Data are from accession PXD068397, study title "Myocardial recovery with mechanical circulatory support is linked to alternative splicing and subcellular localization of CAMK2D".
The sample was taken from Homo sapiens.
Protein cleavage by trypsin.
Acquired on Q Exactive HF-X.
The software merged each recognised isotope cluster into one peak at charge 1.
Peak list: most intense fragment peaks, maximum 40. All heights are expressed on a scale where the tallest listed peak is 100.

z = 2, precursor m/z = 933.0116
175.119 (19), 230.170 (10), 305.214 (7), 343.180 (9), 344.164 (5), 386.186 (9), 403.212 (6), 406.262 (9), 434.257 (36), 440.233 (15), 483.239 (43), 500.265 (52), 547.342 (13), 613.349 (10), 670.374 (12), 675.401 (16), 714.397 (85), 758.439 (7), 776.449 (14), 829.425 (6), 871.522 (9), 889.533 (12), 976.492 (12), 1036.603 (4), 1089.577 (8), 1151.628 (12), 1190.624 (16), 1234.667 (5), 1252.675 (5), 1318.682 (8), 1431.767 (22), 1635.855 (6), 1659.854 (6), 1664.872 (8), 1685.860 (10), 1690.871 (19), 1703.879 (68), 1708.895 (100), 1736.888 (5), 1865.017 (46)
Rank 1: [+304.2071]-ELQTIFDTLPPMR [99%]
Formula: C78[13C]7H138N18[15N]2O24S
Theoretical neutral mass: 1864.0089 Da
Mass error: -0.1 ppm
Explained intensity: 64%
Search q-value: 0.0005
Protein: Dystrophin (DMD, P11532)
Protein positions: 931-943
Taxon: Homo sapiens
Neutral mass: 1864.009 Da
Order taken from the database: P11-M12
Fragment annotation: y1 175.119; whole tag 305.214; y3-NH3 386.186; y3 403.212; a1 406.262; b1 434.257; y4-NH3 483.239; y4 500.265; b2 547.342; y5 613.349; b3 675.401; y6 714.397; b4-H2O 758.439; b4 776.449; y7 829.425; b5-H2O 871.522; b5 889.533; y8 976.492; b6 1036.603; y9 1089.577; b7 1151.628; y10 1190.624; b8-H2O 1234.667; b8 1252.675; y11 1318.682; y12 1431.767; p 1865.017